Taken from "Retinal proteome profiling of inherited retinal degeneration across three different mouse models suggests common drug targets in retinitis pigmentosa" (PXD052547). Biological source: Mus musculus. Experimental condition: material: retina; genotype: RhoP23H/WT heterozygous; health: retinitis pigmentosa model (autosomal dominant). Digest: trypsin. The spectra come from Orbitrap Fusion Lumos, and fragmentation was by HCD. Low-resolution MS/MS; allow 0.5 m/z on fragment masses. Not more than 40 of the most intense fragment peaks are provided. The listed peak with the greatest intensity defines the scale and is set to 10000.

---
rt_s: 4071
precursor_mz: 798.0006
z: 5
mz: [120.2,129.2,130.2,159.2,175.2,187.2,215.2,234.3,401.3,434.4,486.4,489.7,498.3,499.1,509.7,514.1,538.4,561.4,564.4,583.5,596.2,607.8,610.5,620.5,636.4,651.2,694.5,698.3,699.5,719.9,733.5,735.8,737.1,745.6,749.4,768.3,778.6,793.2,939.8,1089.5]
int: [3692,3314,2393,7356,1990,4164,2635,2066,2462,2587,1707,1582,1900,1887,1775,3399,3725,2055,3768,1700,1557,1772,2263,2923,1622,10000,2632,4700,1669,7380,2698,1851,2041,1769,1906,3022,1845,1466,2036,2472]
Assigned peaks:
- y2, 234.3
- y4, 434.4
- y6, 620.5
- y7, 733.5
- y13^2, 694.5
- b5, 564.4
- b9^2, 509.7
- b10^2, 538.4
- b13^2, 699.5
- b15^2, 778.6
- b20^3, 719.9
- y1-18, 129.2
- b12^2 or y12^2, 651.2
- F immonium, 120.2
- W immonium, 159.2
Best match: KVQHAPPEMGPQPSAEASWQFFM[Oxidation]SDKPLNLSVSLSK as its M+1 isotope
ID confidence: 0.80
Runners-up: anything else [0.20]
Precursor neutral mass: 3984.967 Da (M+1 peak)